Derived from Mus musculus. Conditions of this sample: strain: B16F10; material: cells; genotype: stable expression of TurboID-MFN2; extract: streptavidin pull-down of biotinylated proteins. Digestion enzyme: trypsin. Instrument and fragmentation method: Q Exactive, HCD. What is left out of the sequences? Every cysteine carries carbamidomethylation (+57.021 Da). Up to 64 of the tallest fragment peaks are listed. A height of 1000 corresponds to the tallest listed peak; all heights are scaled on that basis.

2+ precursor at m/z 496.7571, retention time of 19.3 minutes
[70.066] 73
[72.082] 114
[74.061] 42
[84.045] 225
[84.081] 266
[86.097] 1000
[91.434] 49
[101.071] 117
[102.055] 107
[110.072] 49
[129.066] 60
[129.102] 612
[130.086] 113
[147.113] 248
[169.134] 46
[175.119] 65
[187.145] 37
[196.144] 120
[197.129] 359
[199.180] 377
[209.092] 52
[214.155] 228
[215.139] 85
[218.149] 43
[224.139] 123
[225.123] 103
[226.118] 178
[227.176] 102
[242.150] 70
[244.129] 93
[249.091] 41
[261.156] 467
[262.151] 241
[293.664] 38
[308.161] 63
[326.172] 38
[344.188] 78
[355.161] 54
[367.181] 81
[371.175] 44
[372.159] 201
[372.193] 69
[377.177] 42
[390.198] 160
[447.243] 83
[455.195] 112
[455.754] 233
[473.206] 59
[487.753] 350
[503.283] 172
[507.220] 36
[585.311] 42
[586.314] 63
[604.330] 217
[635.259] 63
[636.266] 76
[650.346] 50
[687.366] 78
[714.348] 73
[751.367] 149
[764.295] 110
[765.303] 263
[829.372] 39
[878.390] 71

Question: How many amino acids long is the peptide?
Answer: 8 residues long.

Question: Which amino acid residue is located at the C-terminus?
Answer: It is lysine (K).

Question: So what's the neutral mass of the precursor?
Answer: 991.500 Da, obtained as 2 × (m/z − 1.00728).

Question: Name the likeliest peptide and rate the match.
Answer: QLM[+15.9949]TLENK, probability 99%

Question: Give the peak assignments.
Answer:
147.113,y_1
261.156,y_2
390.198,y_3
503.283,y_4
604.330,y_5
751.367,y_6
242.150,b_2
129.102,y_1-H2O
130.086,y_1-NH3
244.129,y_2-NH3
586.314,y_5-H2O
293.664,y_5-H2O²⁺
687.366,y_6-CH4SO
367.181,y_6-H2O²⁺
224.139,b_2-H2O
225.123,b_2-NH3
371.175,b_3-H2O
372.159,b_3-NH3
473.206,b_4-NH3
585.311,b_5-H2O
714.348,b_6-H2O
829.372,b_7-NH3
101.071,a_1
214.155,a_2
487.753,parent-H2O²⁺
187.145,internal TL-CO
197.129,internal TL-H2O
215.139,internal TL
249.091,internal M[+15.9949]T
74.061,immonium T
84.045,immonium E-H2O
84.081,immonium K-NH3
86.097,immonium L/I
102.055,immonium E

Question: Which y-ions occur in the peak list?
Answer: y1, y2, y3, y4, y5 and y6.